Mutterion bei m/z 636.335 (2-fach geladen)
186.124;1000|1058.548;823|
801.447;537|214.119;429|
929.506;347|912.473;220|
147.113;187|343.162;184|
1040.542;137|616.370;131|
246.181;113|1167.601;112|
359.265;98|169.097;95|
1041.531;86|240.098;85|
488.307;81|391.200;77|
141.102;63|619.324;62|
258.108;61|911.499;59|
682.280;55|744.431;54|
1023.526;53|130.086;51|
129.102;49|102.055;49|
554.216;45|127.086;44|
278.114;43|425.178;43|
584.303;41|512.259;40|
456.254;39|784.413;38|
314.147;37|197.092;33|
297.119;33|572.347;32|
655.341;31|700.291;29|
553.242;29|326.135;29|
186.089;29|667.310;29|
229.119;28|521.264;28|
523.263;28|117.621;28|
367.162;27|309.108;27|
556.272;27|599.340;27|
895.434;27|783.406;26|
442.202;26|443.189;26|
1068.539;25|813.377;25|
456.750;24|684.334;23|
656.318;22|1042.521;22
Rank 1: NVEQGQQELVK [99%]
Explained intensity: 80% | Bond coverage: 9 of 10 | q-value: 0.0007 | Order not fixed by the main ion series: N1-V2
Annotation:
imm. E	102.055
y1-18	129.102
y1-17	130.086
y1	147.113
internal QG	186.089
a2	186.124
b2-17	197.092
b2	214.119
internal VE	229.119
internal EQ-18	240.098
y2	246.181
internal EQ	258.108
internal QGQ	314.147
b3-17	326.135
b3	343.162
y3	359.265
internal QGQQ	442.202
internal EQGQ	443.189
y8-18^2	456.254
y4	488.307
y9-17^2	521.264
y5-17	599.340
y5	616.370
y6	744.431
y7-17	784.413
y7	801.447
y8-18	911.499
y8-17	912.473
y8	929.506
y9-18	1040.542
y9-17	1041.531
y9	1058.548

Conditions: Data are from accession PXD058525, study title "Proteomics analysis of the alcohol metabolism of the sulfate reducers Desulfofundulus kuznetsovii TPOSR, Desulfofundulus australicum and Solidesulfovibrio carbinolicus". Sample conditions: organism: Desulfofundulus kuznetsovii; strain: TPOSR; material: cells; genotype: wild type; treatment: electron donor: butanol; dose: 5 mM; medium: sulfate basal medium with cobalt and vitamin B12; time: mid-exponential phase; setting: 55 °C. Digestion protease: trypsin. Precursors were fragmented using HCD; instrument: Orbitrap Exploris 480.